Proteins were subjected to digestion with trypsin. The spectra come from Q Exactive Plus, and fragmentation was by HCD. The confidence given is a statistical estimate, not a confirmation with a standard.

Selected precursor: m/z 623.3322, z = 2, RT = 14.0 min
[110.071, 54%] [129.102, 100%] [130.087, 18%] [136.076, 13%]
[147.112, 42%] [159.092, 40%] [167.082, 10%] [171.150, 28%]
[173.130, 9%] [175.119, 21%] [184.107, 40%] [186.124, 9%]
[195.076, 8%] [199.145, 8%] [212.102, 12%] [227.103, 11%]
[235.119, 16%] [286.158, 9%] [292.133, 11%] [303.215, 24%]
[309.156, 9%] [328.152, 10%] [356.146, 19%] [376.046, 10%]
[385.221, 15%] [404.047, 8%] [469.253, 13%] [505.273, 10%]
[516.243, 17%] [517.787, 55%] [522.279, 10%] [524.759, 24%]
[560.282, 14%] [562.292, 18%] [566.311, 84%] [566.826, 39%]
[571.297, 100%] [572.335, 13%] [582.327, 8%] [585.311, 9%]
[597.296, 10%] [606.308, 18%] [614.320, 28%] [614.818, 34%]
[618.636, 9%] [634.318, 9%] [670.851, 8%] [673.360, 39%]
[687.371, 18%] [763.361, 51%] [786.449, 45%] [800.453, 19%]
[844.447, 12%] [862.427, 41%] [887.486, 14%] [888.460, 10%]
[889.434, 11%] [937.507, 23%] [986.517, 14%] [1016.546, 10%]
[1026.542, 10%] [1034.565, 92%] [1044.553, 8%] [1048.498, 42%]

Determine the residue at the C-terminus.
Lysine (K).

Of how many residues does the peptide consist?
The peptide has 12 residues.

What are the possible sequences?
NPPHLN(deam)GTGPLK, confident

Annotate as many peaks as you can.
Imm-H 110.071 | y1-H2O 129.102 | y1-NH3 130.087 | y1 147.112 | a2 184.107 | b2-NH3 195.076 | b2 212.102 | b3-NH3 292.133 | b3 309.156 | y9^2 469.253 | y10^2 517.787 | internal-PPHLN(deam) 560.282 | y11^2 566.311 | y6 572.335 | precursor-H2O^2 614.320 | precursor-NH3^2 614.818 | y7 687.371 | y8 800.453 | b9 889.434 | y9 937.507 | y10-H2O 1016.546 | y10 1034.565